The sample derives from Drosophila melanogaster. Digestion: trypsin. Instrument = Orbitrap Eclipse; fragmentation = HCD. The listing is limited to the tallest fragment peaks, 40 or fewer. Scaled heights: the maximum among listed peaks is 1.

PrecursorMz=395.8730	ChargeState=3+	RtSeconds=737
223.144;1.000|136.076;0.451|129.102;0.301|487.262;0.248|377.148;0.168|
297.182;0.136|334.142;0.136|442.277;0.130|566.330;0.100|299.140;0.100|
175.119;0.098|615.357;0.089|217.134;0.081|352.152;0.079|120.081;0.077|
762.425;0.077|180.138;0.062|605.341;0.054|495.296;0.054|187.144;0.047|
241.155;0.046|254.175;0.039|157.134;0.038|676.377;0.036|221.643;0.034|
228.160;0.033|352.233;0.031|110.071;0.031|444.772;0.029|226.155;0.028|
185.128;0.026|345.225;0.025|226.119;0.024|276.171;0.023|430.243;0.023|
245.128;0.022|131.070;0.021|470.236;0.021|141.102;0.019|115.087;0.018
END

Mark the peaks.
175.119 -> y1, 487.262 -> y4, 615.357 -> y5, 762.425 -> y6, 430.243 -> y7^2, 470.236 -> y4-17, 299.140 -> a2, 120.081 -> Imm-F, 136.076 -> Imm-Y

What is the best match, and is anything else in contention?
YYPFKPQSR [99%]

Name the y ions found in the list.
y1, y4, y5, y6 and y7.

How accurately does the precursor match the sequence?
Theory gives m/z 395.8732; the error is then -0.6 ppm.

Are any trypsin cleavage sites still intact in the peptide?
Zero.